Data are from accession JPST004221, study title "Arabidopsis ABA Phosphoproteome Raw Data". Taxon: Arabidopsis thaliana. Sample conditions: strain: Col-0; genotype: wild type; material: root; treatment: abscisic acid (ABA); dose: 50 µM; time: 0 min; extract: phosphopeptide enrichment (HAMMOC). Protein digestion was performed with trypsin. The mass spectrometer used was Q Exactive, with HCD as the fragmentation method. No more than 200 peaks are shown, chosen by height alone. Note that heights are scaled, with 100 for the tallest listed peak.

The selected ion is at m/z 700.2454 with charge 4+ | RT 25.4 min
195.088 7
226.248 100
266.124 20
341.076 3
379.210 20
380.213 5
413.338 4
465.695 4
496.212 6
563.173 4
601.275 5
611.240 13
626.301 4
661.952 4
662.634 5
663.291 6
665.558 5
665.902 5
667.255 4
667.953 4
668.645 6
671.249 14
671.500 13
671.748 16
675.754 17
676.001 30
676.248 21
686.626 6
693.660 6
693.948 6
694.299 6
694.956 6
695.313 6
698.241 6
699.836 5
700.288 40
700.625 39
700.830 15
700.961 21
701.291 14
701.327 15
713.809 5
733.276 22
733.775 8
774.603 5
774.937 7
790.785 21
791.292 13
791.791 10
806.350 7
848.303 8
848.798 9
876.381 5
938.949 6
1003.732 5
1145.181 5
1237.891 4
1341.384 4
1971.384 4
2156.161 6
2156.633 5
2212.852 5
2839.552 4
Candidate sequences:
1) GHAIPDDDS(ph)DDDDEDDDDSNDGGRR: 90%
Molecular formula: C101H149N34O58P; Theoretical neutral mass: 2796.9493 Da; Precursor mass error: +1.2 ppm; Matched intensity: 27%; Backbone bonds with an ion: 10 of 24; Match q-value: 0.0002; Observed mass: 2796.952 Da; Order not fixed by the main ion series: G1-H2, P5-D10, D18-R25
Identified fragments: 195.088 b2; 266.124 b3; 379.210 b4; 380.213 b4 iso1; 496.212 y9^2; 611.240 y11^2; 667.255 y12-NH3^2; 675.754 y12^2; 733.276 y13^2; 733.775 y13^2 iso1; 790.785 y14^2; 791.292 y14^2 iso1; 791.791 y14^2 iso2; 848.303 y15^2; 848.798 y15^2 iso1; 876.381 y8